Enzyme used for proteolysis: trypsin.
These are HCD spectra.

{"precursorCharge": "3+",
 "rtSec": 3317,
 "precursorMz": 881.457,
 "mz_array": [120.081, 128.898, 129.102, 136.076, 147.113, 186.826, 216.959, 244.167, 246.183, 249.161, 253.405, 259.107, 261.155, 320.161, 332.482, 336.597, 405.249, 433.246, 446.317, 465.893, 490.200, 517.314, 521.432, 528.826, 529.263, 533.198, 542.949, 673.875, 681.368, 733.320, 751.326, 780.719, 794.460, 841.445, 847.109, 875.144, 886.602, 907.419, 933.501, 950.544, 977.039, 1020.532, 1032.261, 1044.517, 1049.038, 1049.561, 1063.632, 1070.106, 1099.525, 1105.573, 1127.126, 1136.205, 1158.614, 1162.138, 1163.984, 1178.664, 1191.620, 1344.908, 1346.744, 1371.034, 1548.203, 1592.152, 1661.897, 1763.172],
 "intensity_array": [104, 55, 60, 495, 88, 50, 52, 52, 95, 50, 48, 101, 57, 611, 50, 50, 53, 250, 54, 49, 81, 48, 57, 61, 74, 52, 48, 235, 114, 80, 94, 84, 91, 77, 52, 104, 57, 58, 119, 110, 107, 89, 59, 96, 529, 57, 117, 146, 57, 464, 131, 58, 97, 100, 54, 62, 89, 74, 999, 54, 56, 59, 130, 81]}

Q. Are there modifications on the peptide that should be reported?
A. None to report.

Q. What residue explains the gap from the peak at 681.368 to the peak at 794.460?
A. Between the peaks lies a gap of 113.092, matching leucine or isoleucine (L/I), for which the residue mass is 113.084.

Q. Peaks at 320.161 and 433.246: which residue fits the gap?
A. The spacing of 113.085 matches leucine or isoleucine (L/I), whose residue mass is 113.084.

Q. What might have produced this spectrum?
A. GVYIIGSSGFDSIPADLGVIYTRNK
Confidence in the match: 0.90

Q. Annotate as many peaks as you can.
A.
| m/z | ion |
|---|---|
| 120.08 | imm(F) |
| 129.10 | a2 |
| 136.08 | imm(Y) |
| 147.11 | y1 |
| 261.16 | y2 |
| 320.16 | b3 |
| 405.25 | a4 |
| 433.25 | b4 |
| 673.88 | y12++ |
| 681.37 | y5 |
| 794.46 | y6 |
| 933.50 | y17++ |
| 950.54 | y8 |
| 1020.53 | y19++ |
| 1049.04 | y20++ |
| 1063.63 | y9 |
| 1105.57 | y21++ |
| 1162.14 | y22++ |
| 1178.66 | y10 |
| 1191.62 | b23++ |
| 1346.74 | y12 |
| 1661.90 | y15 |

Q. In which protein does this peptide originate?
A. Saccharopine dehydrogenase-like oxidoreductase (SCCPDH, Q8NBX0), residues 145 to 169.

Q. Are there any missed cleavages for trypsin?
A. 1 (after R23).

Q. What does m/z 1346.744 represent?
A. Peak at m/z 1346.744, assigned y12: the last 12 residues (PADLGVIYTRNK), charge 1+.

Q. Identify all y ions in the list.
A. y1, y2, y5, y6, y8, y9, y10, y12, y15, y17, y19, y20, y21 and y22.